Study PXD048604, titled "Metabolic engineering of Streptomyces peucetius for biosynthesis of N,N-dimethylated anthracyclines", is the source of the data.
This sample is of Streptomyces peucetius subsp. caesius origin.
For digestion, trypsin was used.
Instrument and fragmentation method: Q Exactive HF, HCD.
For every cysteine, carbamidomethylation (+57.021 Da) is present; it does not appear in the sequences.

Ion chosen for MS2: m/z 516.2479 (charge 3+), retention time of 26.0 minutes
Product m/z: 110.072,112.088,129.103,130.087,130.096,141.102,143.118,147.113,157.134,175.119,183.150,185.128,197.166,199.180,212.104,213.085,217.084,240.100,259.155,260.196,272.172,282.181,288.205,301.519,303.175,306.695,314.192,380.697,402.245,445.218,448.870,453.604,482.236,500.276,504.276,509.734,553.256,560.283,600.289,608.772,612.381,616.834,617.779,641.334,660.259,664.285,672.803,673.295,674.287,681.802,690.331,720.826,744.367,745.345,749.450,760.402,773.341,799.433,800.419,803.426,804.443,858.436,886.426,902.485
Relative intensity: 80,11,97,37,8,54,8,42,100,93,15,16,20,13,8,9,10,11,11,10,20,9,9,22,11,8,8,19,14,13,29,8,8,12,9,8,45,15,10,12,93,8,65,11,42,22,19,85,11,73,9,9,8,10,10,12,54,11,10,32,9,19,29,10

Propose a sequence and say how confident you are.
ALQESEENEWRR (almost certain, 99%)

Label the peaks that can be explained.
immonium R-NH3: 112.088
a(2): 157.134
y(1): 175.119
b(2): 185.128
y(3)++: 259.155
y(2)-NH3: 314.192
y(5)++: 380.697
y(6)++: 445.218
y(3)-NH3: 500.276
y(7)++: 509.734
y(8)++: 553.256
y(9)-H2O++: 608.772
y(9)++: 617.779
y(10)-H2O++: 672.803
y(10)-NH3++: 673.295
y(10)++: 681.802

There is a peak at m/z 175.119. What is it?
m/z 175.119 is assigned as y(1), that is, the last residue (R), charge 1+.

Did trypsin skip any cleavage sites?
Yes: after R11 (1 in all).

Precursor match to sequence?
The theoretical value, m/z 516.2463, yields a relative error of +3.0 ppm.